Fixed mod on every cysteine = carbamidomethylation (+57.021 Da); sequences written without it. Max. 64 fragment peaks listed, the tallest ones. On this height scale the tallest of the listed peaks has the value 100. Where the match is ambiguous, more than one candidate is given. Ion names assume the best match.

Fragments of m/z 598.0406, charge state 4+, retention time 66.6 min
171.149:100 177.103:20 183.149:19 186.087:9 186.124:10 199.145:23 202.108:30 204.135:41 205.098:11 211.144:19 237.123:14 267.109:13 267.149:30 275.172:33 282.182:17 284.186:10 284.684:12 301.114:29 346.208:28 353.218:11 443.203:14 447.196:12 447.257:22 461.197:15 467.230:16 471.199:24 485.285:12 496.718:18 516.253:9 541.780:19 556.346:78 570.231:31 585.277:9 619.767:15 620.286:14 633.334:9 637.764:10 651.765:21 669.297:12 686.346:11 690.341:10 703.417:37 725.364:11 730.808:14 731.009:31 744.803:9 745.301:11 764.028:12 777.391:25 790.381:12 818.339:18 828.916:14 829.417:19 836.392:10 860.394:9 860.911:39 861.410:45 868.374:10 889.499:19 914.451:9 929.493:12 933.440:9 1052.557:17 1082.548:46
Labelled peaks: 204.14 is y(2) | 275.17 is y(3) | 346.21 is y(4) | 556.35 is y(6) | 703.42 is y(7) | 889.50 is y(8) | 1052.56 is y(9) | 860.91 is y(15) 2+ | 731.01 is y(19) 3+ | 764.03 is y(20) 3+ | 199.15 is b(2) | 669.30 is b(12) 2+ | 186.12 is y(2)-H2O | 828.92 is y(15)-CH4SO 2+ | 171.15 is a(2) | 282.18 is internal PLA | 353.22 is internal PLAA | 471.20 is internal GFEH | 829.42 is y(15)-CH4SO 2+ isotope | 861.41 is y(15) 2+ isotope
Matches: {"VVGFEHPESHAM[Oxidation]YWFPLAAGK": "very high, 99%"}
Explained intensity: 47%
Cleavages seen: 10 of 20
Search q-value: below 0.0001
Species: Ectocarpus siliculosus
Residues whose order the peaks leave open: G3-H6, P7-M12, P16-L17, G20-K21

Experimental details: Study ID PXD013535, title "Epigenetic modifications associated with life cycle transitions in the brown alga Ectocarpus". Derived from Ectocarpus siliculosus. The sample: strain: Ec32; material: histones from isolated nuclei; extract: acid-extracted histones, SDS-PAGE gel band, protease digest. Enzyme: trypsin. Mass spectrometer Q Exactive HF-X, fragmentation HCD.